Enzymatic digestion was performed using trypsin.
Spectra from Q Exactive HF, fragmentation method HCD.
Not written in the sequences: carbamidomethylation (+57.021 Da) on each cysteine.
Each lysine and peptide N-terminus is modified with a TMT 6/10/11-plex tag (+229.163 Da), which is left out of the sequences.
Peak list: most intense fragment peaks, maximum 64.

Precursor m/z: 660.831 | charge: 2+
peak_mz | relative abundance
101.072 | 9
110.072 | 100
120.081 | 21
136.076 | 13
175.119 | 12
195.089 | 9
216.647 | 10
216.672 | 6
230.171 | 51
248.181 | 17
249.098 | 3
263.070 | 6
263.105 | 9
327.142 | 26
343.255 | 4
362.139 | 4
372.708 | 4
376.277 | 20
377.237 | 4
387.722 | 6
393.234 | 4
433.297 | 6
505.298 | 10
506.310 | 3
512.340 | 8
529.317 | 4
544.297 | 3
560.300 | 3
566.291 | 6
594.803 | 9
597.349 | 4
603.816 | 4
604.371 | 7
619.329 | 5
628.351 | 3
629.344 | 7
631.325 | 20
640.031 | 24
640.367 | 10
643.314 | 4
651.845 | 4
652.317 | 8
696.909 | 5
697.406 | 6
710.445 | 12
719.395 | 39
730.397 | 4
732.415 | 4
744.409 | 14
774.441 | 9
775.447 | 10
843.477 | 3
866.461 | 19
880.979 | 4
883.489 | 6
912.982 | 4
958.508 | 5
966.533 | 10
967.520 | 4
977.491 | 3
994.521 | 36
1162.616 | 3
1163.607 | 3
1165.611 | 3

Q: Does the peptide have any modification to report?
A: No, there is none to report.

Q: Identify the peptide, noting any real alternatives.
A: FQVDFQHGN
Assignment confidence: 0.99
Runners-up: none in contention

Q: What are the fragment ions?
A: 327.142 -> y3, 377.237 -> b1, 505.298 -> b2, 604.371 -> b3, 719.395 -> b4, 866.461 -> b5, 994.521 -> b6, 566.291 -> b7^2, 594.803 -> b8^2, 977.491 -> b6-17, 652.317 -> p-17^2, 195.089 -> int HG, 263.105 -> int DF, 101.072 -> immonium Q, 110.072 -> immonium H, 120.081 -> immonium F, 230.171 -> intact tag

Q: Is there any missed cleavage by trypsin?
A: None present.